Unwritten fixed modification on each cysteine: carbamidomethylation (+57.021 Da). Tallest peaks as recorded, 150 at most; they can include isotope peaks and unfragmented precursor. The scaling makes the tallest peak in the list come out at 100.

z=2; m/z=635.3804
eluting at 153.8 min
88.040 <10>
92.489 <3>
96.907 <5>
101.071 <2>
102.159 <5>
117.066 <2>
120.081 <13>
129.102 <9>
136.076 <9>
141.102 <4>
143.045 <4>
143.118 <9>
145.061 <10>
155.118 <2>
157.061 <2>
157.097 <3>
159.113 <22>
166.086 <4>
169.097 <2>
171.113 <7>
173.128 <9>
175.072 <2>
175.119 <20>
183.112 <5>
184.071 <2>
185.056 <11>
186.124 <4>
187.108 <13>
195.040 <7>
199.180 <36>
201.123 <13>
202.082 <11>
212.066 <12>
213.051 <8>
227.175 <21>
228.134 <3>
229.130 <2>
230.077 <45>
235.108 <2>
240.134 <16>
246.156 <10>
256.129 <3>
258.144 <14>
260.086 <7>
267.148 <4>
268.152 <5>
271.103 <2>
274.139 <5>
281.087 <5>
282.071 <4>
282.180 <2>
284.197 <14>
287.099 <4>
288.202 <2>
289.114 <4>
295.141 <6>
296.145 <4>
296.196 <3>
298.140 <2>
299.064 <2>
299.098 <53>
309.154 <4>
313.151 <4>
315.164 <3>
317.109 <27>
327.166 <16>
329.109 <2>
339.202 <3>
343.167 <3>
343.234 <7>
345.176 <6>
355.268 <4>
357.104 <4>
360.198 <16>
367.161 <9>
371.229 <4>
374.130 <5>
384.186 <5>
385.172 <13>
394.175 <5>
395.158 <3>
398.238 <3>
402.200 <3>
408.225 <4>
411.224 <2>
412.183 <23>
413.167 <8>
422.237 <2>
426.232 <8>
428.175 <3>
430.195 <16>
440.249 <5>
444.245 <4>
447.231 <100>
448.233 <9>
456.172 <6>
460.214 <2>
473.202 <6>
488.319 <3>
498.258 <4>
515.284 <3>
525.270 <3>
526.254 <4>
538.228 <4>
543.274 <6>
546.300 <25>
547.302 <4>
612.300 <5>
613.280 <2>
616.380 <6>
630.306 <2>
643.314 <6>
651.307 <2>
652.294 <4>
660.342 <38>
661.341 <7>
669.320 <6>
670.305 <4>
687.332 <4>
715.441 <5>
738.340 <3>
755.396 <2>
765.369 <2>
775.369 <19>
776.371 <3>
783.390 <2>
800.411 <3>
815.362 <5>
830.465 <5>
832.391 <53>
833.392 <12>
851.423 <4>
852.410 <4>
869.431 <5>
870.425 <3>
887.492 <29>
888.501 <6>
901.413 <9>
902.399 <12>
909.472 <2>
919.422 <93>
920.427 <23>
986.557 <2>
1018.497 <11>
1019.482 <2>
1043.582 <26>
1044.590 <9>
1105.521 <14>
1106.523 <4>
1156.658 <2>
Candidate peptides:
1. ILGVGDVQVTLR - 0.90
PTMs: none | Monoisotopic mass: 1268.7452 Da | Precursor mass error: +0.8 ppm | Matched intensity: 15% | Backbone bonds with an ion: 10 of 11
Fragment annotation:
- 88.04: imm(D)
- 101.07: imm(Q)
- 175.12: y1
- 199.18: a2
- 227.18: b2
- 284.20: b3
- 288.20: y2
- 444.25: y8^2+
- 488.32: y4
- 616.38: y5
- 715.44: y6
- 830.47: y7
- 887.49: y8
- 888.50: y8 13C
- 986.56: y9
- 1043.58: y10
- 1044.59: y10 13C
- 1156.66: y11

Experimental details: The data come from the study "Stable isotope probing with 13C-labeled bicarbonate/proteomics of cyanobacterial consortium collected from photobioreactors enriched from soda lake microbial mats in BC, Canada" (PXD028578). The sample analysed here came from Phormidium sp. OSCR. Sample details: material: cell pellet; treatment: 13C-bicarbonate (2% 13C); setting: stirred photobioreactor, 16:8 h light:dark. enzyme=trypsin. Recorded with HCD fragmentation (instrument: Q Exactive).